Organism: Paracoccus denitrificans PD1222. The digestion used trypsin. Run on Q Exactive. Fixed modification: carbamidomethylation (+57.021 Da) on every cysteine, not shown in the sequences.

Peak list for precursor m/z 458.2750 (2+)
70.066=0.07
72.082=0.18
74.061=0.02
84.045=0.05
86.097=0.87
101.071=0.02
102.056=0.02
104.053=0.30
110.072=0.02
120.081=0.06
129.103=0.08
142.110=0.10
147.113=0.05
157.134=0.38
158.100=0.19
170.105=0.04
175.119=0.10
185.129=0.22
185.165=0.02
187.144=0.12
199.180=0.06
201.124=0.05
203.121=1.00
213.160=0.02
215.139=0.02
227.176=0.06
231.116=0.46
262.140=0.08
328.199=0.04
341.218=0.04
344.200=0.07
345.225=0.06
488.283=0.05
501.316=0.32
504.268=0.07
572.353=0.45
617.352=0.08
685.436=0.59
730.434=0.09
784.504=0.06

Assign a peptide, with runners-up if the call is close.
MVLAGVLGR
How sure: 99%

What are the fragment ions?
a2+ 203.121, L/I immonium 86.097, y7+ 685.436, b2+ 231.116, y6+ 572.353, int(LA-CO) 157.134, y5+ 501.316, M immonium 104.053, int(LA) 185.129, V immonium 72.082, y1+ 175.119, b3+ 344.200, y8+ 784.504, y3+ 345.225, int(VLAG) 341.218, y3-NH3+ 328.199, int(VL) 213.160, int(VL-CO) 185.165

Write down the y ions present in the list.
y1, y3, y5, y6, y7 and y8.

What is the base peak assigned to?
For m/z 203.121, the assignment is a2+: the first 2 residues (MV), charge 1+, minus CO.

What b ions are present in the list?
b2 and b3.

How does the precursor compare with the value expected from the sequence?
The computed m/z is 458.2759; the error is therefore -1.9 ppm.